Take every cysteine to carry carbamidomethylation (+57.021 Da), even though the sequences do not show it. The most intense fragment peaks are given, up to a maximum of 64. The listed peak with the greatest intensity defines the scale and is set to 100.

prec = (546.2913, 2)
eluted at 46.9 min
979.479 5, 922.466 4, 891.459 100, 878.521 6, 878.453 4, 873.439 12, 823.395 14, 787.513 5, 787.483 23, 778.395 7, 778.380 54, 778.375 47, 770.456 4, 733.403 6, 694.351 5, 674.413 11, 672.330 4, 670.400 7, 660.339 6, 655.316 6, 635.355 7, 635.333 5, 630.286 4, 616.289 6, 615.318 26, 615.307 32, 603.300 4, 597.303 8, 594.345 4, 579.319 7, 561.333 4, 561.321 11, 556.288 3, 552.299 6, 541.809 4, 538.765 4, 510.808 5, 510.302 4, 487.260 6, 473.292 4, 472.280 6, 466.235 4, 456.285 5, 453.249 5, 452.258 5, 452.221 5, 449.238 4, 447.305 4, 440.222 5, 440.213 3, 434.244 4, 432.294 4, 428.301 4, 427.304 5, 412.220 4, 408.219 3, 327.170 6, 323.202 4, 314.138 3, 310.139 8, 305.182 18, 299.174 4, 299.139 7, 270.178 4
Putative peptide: SILYYFTGK
Assignment confidence: 0.99
Molecular formula: C54H78N10O14
Intensity explained: 36%
Bond coverage: 5 of 8
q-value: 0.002
Order not fixed by the main ion series: S1-I2, T7-K9
Labelled peaks: 305.182 (y3), 434.244 (y4-H2O), 452.258 (y4), 597.303 (y5-H2O), 615.318 (y5), 778.375 (y6), 873.439 (y7-H2O), 891.459 (y7)

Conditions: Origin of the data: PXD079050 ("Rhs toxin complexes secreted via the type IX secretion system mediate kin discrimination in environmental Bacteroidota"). Origin (species): Chryseobacterium nematophagum. Sample details: material: culture supernatant (secreted proteins); genotype: wild type; time: overnight culture; extract: TCA precipitation. The peptides result from digestion with trypsin. Instrument used: timsTOF HT.